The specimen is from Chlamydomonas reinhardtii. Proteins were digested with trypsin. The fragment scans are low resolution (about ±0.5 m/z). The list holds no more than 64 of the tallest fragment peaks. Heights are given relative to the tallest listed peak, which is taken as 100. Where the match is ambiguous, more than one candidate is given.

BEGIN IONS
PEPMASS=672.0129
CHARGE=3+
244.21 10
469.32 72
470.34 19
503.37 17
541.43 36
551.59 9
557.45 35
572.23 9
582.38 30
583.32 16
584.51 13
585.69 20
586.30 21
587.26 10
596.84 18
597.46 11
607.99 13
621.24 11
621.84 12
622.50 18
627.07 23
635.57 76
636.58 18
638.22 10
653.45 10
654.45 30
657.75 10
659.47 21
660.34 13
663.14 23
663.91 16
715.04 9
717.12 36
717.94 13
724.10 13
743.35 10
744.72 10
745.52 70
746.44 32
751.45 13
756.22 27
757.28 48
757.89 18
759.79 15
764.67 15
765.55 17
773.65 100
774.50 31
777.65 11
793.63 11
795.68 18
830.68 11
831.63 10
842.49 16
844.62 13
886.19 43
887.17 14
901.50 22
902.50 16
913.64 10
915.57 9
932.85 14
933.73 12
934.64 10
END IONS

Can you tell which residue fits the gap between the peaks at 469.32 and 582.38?
The gap equals 113.06 and corresponds to leucine or isoleucine (L/I), which has a residue mass of 113.08.

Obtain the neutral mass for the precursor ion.
In daltons, 2013.017, from (m/z − 1.00728) × 3.

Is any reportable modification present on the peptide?
None.

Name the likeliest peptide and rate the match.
{"NKNAEWVAAEGVYLPQPK": "firm"}

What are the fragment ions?
244.21 y2 +PK | 469.32 y4 +PQ | 582.38 y5 +L | 745.52 y6 +Y | 844.62 y7 +V | 901.50 y8 +G | 551.59 y10^2 +AE | 743.35 b6 | 842.49 b7 +V | 557.45 b10^2 +AAE | 635.57 b12^2 +GV | 717.12 b13^2 +Y | 773.65 b14^2 +L | 886.19 b16^2 +PQ | 470.34 y4 13C | 746.44 y6 13C | 902.50 y8 13C

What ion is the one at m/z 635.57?
Ion b12^2 is the peak at m/z 635.57: the first 12 residues (NKNAEWVAAEGV), charge 2+.